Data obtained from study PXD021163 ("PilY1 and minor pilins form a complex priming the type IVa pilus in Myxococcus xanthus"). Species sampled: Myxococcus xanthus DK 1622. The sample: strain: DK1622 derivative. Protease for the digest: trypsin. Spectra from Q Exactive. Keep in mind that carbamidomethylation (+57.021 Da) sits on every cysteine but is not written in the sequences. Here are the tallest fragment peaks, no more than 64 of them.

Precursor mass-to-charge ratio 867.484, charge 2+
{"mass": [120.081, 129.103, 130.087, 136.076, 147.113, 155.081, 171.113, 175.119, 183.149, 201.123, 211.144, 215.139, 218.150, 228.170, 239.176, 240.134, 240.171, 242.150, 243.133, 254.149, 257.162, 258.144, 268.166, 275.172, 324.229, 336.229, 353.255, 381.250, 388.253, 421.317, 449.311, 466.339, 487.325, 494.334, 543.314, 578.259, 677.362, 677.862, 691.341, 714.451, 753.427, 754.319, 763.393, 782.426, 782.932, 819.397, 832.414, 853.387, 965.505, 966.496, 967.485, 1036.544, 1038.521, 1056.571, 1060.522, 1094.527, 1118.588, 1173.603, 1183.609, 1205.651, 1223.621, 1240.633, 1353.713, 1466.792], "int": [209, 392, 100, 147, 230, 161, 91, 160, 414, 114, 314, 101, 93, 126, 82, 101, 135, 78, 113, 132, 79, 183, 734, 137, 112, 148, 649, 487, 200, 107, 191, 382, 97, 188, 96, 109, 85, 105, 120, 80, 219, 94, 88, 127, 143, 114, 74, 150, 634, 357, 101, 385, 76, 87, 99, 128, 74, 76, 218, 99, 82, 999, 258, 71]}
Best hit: LGPLLGFAPDHEVLQK
Confidence: 99%
Other candidates: none
Organism: Myxococcus xanthus
Measured neutral mass: 1732.953 Da
Residues the ladder does not order: L1-G2, P9-D10
Fragment annotation:
- y11, 1240.633
- b3, 268.166
- a4, 353.255
- y8, 965.505
- b4, 381.250
- int(PL-CO), 183.149
- y1-H2O, 129.103
- y9, 1036.544
- a5, 466.339
- int(PL), 211.144
- y12, 1353.713
- y1, 147.113
- y6, 753.427
- y10, 1183.609
- imm F, 120.081
- y3, 388.253
- b5, 494.334
- y2-NH3, 258.144
- int(GP), 155.081
- y14^2+ M+1, 782.932
- y2, 275.172
- a3, 240.171
- y14^2+, 782.426
- int(PDHEVL), 691.341
- int(PLL), 324.229
- int(PDHEV), 578.259
- y12^2+ M+1, 677.862
- y1-NH3, 130.087
- y4, 487.325
- b2, 171.113
- y12^2+, 677.362
- y2-H2O, 257.162
- int(LQ), 242.150
- b11, 1118.588
- y13, 1466.792